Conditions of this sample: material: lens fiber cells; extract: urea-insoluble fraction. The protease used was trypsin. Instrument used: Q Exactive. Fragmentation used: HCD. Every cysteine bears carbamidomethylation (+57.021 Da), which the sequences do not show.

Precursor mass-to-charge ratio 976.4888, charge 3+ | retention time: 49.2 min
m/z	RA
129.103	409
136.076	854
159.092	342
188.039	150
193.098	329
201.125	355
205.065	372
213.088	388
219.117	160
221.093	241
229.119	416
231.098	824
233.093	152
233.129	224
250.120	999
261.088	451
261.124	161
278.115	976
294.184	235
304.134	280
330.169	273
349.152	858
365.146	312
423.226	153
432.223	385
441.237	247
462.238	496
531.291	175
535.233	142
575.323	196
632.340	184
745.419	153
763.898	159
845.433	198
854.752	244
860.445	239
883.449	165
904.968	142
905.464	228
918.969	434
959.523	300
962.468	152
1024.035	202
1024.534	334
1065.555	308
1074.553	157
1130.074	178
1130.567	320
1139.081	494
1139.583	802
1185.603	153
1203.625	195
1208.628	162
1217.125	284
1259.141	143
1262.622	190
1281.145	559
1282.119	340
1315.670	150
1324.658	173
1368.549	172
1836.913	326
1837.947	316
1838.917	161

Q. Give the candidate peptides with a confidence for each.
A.
#1 GYQLLEEEKIVSHYFPLTEVGM(ox)VET	99%

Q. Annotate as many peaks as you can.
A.
imm(Y) 136.076
a2 193.098
int EV-CO 201.125
int GM(ox) 205.065
b2 221.093
int EV 229.119
y2-H2O 231.098
int VGM(ox) 304.134
y3-H2O 330.169
b3 349.152
int PLTE 441.237
b4 462.238
int SHYF 535.233
b5 575.323
b13(2+) 763.898
b14(2+) 845.433
y22(3+) 860.445
b15(2+) 918.969
b17(2+) 1024.035
b17(2+) isotope 1024.534
b18-H2O(2+) 1065.555
b18(2+) 1074.553
b19-H2O(2+) 1130.074
b19-NH3(2+) 1130.567
b19(2+) 1139.081
b19(2+) isotope 1139.583
b10 1203.625
b21-NH3(2+) 1208.628
b21(2+) 1217.125
y22-H2O(2+) 1281.145
b22-NH3(2+) 1282.119
b15 1836.913